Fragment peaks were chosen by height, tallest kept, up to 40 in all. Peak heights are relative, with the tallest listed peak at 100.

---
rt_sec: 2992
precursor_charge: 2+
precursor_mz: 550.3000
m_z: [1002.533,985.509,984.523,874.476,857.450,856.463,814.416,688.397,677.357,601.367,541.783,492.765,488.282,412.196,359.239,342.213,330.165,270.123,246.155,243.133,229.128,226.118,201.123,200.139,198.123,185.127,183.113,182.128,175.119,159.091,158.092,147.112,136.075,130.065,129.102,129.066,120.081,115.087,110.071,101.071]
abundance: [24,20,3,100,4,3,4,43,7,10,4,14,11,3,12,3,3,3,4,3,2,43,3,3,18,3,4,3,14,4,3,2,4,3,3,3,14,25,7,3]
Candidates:
* PQWSLELAR: 0.90
Molecular formula: C50H78N14O14
Calculated monoisotopic mass: 1098.5822 Da
Precursor error: +3.0 ppm
Intensity explained: 82%
Cleavages seen: 8 of 8
Source protein: Transcription initiation factor TFIID subunit 2 (TAF2, Q6P1X5)
Residues: 1101-1109
Observed mass: 1098.585 Da
Order not fixed by the main ion series: none
Assignments: 175.119 (y_1), 246.155 (y_2), 359.239 (y_3), 488.282 (y_4), 601.367 (y_5), 688.397 (y_6), 874.476 (y_7), 1002.533 (y_8), 226.118 (b_2), 412.196 (b_3), 158.092 (y_1-17), 229.128 (y_2-17), 342.213 (y_3-17), 856.463 (y_7-18), 857.450 (y_7-17), 984.523 (y_8-18), 985.509 (y_8-17), 492.765 (y_8-18^2+), 198.123 (a_2), 541.783 (precursor-17^2+), 183.113 (internal-SL-18), 185.127 (internal-LA), 201.123 (internal-SL), 243.133 (internal-LE), 330.165 (internal-SLE), 101.071 (Q immonium), 159.091 (W immonium)

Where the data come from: The sample comes from Homo sapiens. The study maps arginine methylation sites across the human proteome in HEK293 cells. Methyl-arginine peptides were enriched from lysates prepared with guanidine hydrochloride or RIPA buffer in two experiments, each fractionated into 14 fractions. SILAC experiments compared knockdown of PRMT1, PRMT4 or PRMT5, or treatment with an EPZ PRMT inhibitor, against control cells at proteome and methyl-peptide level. Recorded for this sample: strain: HEK293; material: cells; extract: total proteome; method: SILAC labelling; fraction: 02. The protease used was trypsin. Fragment ions were generated by HCD.